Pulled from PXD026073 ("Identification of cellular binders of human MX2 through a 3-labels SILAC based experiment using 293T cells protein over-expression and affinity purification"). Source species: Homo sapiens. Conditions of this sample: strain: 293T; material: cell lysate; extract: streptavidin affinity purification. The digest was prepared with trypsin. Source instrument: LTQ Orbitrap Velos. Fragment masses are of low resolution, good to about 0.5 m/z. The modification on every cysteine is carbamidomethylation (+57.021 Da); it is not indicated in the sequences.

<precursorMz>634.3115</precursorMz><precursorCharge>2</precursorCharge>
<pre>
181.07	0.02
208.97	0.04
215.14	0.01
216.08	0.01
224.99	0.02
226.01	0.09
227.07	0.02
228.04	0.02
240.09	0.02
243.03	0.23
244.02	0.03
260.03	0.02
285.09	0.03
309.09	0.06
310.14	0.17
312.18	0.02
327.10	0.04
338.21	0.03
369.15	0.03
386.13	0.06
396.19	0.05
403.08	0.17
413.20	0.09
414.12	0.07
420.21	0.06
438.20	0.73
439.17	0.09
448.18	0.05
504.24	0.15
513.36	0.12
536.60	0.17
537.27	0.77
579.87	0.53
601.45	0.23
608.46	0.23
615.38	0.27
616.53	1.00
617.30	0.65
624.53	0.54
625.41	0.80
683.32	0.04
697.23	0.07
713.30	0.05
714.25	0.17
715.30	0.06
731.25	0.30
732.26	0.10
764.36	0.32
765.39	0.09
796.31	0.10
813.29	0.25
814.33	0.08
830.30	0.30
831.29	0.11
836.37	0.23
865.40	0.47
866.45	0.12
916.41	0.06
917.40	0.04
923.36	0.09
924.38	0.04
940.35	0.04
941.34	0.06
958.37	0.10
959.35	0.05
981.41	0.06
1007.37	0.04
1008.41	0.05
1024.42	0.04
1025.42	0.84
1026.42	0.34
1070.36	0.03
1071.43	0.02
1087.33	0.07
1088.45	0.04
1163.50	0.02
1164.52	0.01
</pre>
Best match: NQCTQVVQER[Label:13C(6)] (confidence 0.99)
Modifications: a heavy SILAC label on R10; Matched intensity: 60%; Cleavages seen: 7 of 9; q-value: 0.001; Protein match: Desmoplakin (DSP, P15924); Taxon: Homo sapiens; Neutral mass: 1266.608 Da; Residues whose order the peaks leave open: N1-Q2, Q5-V6
Assignments: 181.07 [y1] | 310.14 [y2] | 438.20 [y3] | 537.27 [y4] | 764.36 [y6] | 865.40 [y7] | 1025.42 [y8] | 513.36 [y8²⁺] | 243.03 [b2] | 403.08 [b3] | 731.25 [b6] | 830.30 [b7] | 958.37 [b8] | 1087.33 [b9] | 420.21 [y3-H2O] | 1007.37 [y8-H2O] | 1008.41 [y8-NH3] | 224.99 [b2-H2O] | 226.01 [b2-NH3] | 386.13 [b3-NH3] | 713.30 [b6-H2O] | 714.25 [b6-NH3] | 813.29 [b7-NH3] | 940.35 [b8-H2O] | 941.34 [b8-NH3] | 1070.36 [b9-NH3] | 215.14 [a2] | 504.24 [b4 or y8-H2O²⁺] | 625.41 [precursor-H2O²⁺] | 439.17 [y3 M+1] | 715.30 [b6-NH3 M+1] | 732.26 [b6 M+1] | 765.39 [y6 M+1] | 814.33 [b7-NH3 M+1] | 831.29 [b7 M+1] | 866.45 [y7 M+1] | 959.35 [b8 M+1] | 1026.42 [y8 M+1] | 1088.45 [b9 M+1]